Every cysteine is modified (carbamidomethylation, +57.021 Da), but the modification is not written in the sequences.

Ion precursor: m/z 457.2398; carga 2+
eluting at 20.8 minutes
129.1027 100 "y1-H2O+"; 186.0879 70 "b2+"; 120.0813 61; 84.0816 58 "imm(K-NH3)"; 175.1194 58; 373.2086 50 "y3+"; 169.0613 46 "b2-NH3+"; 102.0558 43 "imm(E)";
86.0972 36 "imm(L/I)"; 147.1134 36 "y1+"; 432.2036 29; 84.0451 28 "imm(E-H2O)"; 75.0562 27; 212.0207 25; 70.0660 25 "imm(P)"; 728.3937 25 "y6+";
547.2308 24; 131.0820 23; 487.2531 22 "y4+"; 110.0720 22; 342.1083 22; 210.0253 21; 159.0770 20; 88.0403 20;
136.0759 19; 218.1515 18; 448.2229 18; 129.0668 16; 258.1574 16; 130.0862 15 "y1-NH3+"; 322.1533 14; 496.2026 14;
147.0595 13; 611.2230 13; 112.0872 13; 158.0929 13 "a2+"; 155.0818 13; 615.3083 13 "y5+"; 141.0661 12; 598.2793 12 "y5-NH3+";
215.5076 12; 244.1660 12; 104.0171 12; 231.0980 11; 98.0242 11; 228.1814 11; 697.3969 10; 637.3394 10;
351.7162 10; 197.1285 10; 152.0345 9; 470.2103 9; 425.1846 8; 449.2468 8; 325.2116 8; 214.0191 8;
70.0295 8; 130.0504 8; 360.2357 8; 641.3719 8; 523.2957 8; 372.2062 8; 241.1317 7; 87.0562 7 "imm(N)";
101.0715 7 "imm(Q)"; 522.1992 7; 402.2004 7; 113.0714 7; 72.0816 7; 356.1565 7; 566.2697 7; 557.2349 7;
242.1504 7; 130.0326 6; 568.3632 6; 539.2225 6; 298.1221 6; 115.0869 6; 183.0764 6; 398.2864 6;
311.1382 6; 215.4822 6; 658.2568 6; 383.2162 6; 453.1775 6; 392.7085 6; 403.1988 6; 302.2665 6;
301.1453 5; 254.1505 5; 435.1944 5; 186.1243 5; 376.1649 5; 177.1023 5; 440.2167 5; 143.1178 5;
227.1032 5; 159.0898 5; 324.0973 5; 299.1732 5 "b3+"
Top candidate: GQLQNPEK, 0.98
Modified residues: none
Calculated monoisotopic mass: 912.4665 Da
Share of listed intensity explained: 39%
Backbone bonds with an ion: 5 of 7
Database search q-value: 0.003
Protein: Uncharacterized protein (Esi_0161_0022, D7FLT4)
Protein's organism: Ectocarpus siliculosus
Precursor neutral mass: 912.465 Da
Stretches of unproven order: G1-Q2, P6-E7

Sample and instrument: The sample is from Ectocarpus siliculosus. Sample details: strain: Ec32; material: histones from isolated nuclei; extract: acid-extracted histones, SDS-PAGE gel band, protease digest. Digestion enzyme: trypsin. Mass spectrometer: Q Exactive HF-X. Fragmentation method: HCD.